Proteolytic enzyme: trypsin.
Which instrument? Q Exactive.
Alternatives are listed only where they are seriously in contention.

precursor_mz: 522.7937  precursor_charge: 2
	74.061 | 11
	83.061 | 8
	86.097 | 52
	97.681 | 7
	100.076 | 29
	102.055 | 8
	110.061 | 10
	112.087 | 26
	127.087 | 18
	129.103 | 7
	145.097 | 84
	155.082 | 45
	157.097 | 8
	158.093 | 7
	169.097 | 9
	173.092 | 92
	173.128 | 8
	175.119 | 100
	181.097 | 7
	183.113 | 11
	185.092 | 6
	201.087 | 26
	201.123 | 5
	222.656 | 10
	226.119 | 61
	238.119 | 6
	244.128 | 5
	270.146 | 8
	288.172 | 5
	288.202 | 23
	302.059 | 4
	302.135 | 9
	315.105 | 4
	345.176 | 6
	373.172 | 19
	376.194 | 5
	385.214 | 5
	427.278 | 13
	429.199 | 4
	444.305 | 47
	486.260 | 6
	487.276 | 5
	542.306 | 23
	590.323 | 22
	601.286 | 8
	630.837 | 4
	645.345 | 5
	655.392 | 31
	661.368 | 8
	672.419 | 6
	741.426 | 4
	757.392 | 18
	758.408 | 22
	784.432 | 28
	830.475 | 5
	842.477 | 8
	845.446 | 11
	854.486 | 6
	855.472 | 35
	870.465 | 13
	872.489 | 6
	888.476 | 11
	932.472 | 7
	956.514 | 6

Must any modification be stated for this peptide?
None to report.

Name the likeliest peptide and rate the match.
#1 ATAELDRLR, very strong, 99%

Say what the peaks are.
175.12 is y1+, 173.09 is b2+, 145.10 is a2+, 226.12 is b3-H2O+, 86.10 is immonium L/I, 444.31 is y3+, 155.08 is b2-H2O+, 855.47 is y7-NH3+, 655.39 is y5-NH3+, 784.43 is y6-NH3+, 201.09 is internal AE, 112.09 is immonium R-NH3, 288.20 is y2+, 542.31 is y4-NH3+, 373.17 is b4+, 757.39 is b7+, 427.28 is y3-NH3+, 870.47 is b8+, 74.06 is immonium T, 302.14 is internal TAE, 842.48 is a8+, 601.29 is b6+, 102.06 is immonium E, 158.09 is y1-NH3+, 872.49 is y7+, 854.49 is y7-H2O+, 672.42 is y5+, 956.51 is y8-NH3+, 486.26 is b5+, 345.18 is a4+, 244.13 is b3+, 487.28 is y8++, 429.20 is internal AELD

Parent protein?
Uncharacterized protein (LtaPh_3633600, A0A640L0U1, Leishmania tarentolae), residues 13 to 21.

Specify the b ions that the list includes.
b2, b3, b4, b5, b6, b7 and b8.

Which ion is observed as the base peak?
The peak at m/z 175.119 belongs to y1+, i.e. the last residue (R), charge 1+.